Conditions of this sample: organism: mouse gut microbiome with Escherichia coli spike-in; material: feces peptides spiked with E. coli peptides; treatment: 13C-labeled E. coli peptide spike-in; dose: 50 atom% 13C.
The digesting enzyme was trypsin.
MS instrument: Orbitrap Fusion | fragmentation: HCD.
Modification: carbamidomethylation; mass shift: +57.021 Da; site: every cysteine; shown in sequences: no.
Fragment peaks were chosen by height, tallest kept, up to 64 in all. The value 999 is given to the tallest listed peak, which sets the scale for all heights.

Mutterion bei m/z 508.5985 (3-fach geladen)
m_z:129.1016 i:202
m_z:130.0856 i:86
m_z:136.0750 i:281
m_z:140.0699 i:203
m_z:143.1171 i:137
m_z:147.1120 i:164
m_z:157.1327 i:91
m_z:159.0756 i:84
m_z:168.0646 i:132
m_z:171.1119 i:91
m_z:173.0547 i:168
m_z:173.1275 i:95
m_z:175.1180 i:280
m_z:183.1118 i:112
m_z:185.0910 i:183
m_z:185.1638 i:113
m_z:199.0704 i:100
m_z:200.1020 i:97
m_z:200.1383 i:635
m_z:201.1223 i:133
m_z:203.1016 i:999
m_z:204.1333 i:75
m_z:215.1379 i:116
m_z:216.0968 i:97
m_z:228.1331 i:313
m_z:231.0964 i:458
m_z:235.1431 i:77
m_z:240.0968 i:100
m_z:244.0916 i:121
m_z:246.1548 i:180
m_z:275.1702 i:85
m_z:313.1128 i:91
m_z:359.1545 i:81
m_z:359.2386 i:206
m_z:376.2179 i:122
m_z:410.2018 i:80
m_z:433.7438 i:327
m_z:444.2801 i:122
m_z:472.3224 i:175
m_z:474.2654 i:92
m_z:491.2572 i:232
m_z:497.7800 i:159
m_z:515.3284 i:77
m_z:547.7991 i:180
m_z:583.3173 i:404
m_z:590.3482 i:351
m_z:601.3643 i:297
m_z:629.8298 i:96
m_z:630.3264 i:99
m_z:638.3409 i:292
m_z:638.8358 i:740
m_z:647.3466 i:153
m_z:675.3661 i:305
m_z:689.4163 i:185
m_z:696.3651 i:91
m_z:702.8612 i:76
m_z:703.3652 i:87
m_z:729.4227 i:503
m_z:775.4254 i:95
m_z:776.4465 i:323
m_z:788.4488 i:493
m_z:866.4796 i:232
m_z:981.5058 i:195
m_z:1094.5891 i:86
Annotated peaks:
| m/z | ion |
|---|---|
| 175.1180 | y1 |
| 246.1548 | y2 |
| 359.2386 | y3 |
| 472.3224 | y4 |
| 601.3643 | y5 |
| 729.4227 | y6 |
| 866.4796 | y7 |
| 433.7438 | y7^2 |
| 981.5058 | y8 |
| 491.2572 | y8^2 |
| 1094.5891 | y9 |
| 547.7991 | y9^2 |
| 583.3173 | y10^2 |
| 647.3466 | y11^2 |
| 231.0964 | b2 |
| 359.1545 | b3 |
| 638.3409 | y11-H2O^2 |
| 638.8358 | y11-NH3^2 |
| 702.8612 | y12-H2O^2 |
| 203.1016 | a2 |
| 200.1020 | internal QA |
| 703.3652 | y12-H2O^2 isotope |
Best hit: TEQALDHQELIAR, confident
Modified residues: none; Theoretical neutral mass: 1522.7740 Da; Bonds covered: 11 of 12; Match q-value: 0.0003; Stretches of unproven order: T1-E2